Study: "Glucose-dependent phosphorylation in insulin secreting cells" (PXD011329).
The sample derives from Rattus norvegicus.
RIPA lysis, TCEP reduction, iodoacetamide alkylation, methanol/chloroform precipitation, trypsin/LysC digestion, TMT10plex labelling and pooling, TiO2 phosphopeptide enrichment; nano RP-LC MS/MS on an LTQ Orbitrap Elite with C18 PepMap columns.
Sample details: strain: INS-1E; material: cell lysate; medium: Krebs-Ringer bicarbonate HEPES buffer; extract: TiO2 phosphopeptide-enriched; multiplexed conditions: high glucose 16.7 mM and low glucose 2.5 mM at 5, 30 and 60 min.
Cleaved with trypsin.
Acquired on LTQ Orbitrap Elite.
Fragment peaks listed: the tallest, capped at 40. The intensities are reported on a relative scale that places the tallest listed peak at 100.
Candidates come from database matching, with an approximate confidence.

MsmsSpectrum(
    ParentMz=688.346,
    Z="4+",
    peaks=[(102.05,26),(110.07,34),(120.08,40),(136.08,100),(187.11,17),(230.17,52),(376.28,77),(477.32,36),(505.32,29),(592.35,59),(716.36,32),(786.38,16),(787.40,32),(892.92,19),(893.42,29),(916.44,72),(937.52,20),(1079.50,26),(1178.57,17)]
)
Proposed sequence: (tmt)-WGDAGAEYVVESTGNFTTMEK(tmt)
Match probability: 0.90
Other contenders: none in contention
Theoretical neutral mass: 2749.3311 Da; Backbone bonds with an ion: 7 of 20; Protein: glyceraldehyde-3-phosphate dehydrogenase (phosphorylating) (LOC120096209, F1M4G6); Protein positions: 103-123; Protein's organism: Rattus norvegicus; Observed mass: 2749.355 Da; Order taken from the database: W1-G5, V10-M19
Matched peaks: imm. Y = 136.08, y1+ = 376.28, b7+ = 916.44, whole tag = 230.17, imm. F = 120.08, b6+ = 787.40, b5+ = 716.36, y2+ = 505.32, imm. E = 102.05, b8+ = 1079.50, b9+ = 1178.57